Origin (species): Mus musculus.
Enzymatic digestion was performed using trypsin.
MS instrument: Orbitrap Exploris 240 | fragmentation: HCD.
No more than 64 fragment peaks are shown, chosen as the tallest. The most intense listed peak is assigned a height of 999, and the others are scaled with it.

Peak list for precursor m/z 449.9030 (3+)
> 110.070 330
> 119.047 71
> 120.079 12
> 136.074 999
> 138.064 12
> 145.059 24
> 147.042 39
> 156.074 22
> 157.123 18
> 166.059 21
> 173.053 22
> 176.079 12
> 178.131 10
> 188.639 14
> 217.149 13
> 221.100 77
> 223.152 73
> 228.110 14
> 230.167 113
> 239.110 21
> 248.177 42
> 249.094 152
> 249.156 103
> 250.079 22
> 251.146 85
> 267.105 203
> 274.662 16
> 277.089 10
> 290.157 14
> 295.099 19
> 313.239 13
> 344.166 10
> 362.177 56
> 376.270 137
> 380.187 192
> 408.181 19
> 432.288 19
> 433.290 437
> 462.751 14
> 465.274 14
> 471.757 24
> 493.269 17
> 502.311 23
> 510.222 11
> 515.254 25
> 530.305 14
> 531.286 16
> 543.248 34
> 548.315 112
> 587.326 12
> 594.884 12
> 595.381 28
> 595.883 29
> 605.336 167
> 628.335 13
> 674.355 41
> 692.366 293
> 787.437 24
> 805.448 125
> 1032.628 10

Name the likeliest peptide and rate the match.
YLEHLSGDGK(tmt)
Confidence: 99%

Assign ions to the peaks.
imm(H)	110.070
imm(Y)	136.074
int(SG)	145.059
int(GD)	173.053
y1++	188.639
y2++	217.149
int(HL-CO)	223.152
tag ion	230.167
int(EH-CO)	239.110
int(EH-H2O)	249.094
a2+	249.156
int(HL)	251.146
int(EH)	267.105
y3++	274.662
int(LEH-H2O)	362.177
y1+	376.270
int(LEH)	380.187
y2+	433.290
y7-H2O++	462.751
y7++	471.757
int(LEHL)	493.269
a4+	515.254
y3-H2O+	530.305
y3-NH3+	531.286
b4+	543.248
y3+	548.315
y4-H2O+	587.326
y4+	605.336
y5-H2O+	674.355
y5+	692.366
y6-H2O+	787.437
y6+	805.448

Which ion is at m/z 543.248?
The peak at m/z 543.248 is b4+: the first 4 residues (YLEH), charge 1+.

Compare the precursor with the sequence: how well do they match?
The calculated m/z equals 449.9084; accordingly, the error equals -12.0 ppm.